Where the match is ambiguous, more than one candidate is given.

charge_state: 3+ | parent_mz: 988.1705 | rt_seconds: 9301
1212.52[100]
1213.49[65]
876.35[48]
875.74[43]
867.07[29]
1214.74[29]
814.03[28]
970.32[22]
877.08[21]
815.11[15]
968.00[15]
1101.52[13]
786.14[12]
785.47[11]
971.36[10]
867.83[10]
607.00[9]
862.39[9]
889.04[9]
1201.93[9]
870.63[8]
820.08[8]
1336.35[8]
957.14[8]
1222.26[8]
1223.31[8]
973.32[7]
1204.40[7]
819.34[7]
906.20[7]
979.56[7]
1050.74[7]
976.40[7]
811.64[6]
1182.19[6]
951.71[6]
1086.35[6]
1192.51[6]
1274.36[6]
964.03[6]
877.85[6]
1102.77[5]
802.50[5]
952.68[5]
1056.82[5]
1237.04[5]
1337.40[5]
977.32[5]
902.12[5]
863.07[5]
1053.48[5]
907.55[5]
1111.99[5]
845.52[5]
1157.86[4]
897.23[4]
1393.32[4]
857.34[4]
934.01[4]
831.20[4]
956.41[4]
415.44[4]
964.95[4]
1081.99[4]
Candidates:
1) EGDAFELTC[+57.0215]EAIGK[+229.1629]PQPVMVTWVR - near certain, 99%
Molecular formula: C129[13C]4H209N32[15N]O39S2; Precursor error: -1.2 ppm; Backbone bonds with an ion: 10 of 23; Protein match: Cell adhesion molecule 1 (Cadm1, Q8R5M8); Protein positions: 262-285; Neutral mass: 2961.490 Da; Residues the ladder does not order: E1-F5, C9-E10, P15-V20, T21-R24
Matched peaks: 1212.52 [y10] | 1213.49 [y10 13C] | 876.35 [b14^2+] | 867.07 [b14-H2O^2+] | 814.03 [y12^2+] | 1101.52 [y17^2+] | 785.47 [y11^2+] | 607.00 [y10^2+] | 1201.93 [b20^2+] | 870.63 [y13^2+] | 1336.35 [b22-H2O^2+ or b12] | 1222.26 [y19^2+] | 906.20 [y14^2+] | 1050.74 [y16^2+] | 1157.86 [y18^2+]

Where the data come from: Species: Mus musculus. Experimental condition: strain: C2C12; material: myoblast cells; treatment: APEX-galectin-1 proximity labeling; extract: streptavidin enrichment of biotinylated proteins. Enzyme used for proteolysis: trypsin. For these measurements the instrument was Orbitrap Fusion and fragmentation was done by CID. Fragment m/z values are accurate only to about 0.5.